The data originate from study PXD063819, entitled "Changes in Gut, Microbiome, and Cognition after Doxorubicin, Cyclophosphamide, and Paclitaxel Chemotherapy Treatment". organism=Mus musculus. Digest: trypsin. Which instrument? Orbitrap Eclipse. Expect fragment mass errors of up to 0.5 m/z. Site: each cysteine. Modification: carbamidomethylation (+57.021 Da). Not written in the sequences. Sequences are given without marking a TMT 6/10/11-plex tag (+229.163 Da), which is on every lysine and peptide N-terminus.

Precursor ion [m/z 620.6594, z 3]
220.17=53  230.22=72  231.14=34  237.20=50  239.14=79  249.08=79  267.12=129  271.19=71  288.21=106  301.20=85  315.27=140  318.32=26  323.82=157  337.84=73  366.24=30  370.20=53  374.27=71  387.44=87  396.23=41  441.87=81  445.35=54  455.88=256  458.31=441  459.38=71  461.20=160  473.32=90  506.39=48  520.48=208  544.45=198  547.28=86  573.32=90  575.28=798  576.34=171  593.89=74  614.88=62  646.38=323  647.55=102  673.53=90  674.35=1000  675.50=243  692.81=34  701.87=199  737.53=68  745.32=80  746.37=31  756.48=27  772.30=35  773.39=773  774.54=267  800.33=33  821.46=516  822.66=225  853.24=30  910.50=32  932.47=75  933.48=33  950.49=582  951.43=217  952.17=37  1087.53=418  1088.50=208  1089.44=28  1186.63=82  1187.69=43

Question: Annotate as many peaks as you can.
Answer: 288.21 y2 +IR | 458.31 y4 +AV | 573.32 y5 +D | 821.46 y7 +FT | 950.49 y8 +E | 1087.53 y9 +H | 544.45 y9++ | 301.20 b1 +A | 461.20 b2 +C | 575.28 b3 +N | 773.39 b5 +VV | 910.50 b6 +H | 455.88 b6++ | 520.48 b7++ +E | 701.87 b10++ +FTD | 737.53 b11++ +A | 271.19 y2-NH3 | 370.20 y3-NH3 | 932.47 y8-H2O | 756.48 b5-NH3 | 692.81 b10-H2O++ | 547.28 a3 | 646.38 a4 | 387.44 b5++ or y3 | 674.35 y6 or b4 | 1186.63 y10 or b8 | 459.38 y4 13C | 576.34 b3 13C | 774.54 b5 13C | 951.43 y8 13C | 1088.50 y9 13C

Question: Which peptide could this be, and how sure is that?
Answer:
#1 ACNVVHEFTDAVIR (0.99)